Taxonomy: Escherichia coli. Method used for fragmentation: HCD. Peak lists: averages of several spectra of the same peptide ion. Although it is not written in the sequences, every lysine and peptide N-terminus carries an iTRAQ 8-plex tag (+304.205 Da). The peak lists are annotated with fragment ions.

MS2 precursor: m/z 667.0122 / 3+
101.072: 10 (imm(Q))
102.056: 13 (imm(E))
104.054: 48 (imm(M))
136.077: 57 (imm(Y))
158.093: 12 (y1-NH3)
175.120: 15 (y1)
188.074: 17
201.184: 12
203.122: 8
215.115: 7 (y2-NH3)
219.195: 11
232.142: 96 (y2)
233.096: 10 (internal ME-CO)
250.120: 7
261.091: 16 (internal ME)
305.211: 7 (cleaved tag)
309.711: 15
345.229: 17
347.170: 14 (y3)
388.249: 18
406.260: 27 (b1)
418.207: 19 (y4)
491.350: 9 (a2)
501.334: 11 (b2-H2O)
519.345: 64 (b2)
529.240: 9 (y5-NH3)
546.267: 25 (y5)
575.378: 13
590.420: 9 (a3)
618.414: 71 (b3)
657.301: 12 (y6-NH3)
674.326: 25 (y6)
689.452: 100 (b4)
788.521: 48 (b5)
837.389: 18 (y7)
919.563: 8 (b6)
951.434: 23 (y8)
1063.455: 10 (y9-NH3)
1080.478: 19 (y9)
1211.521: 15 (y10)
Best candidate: TLVAVMENYQQADGR
P(correct): 99%
Modifications: only the fixed ones | Explained intensity: 87% | Bond coverage: 14 of 14 | Protein match: Serine--tRNA ligase (serS, P0A8L1) | Organism: Escherichia coli | Stretches of unproven order: none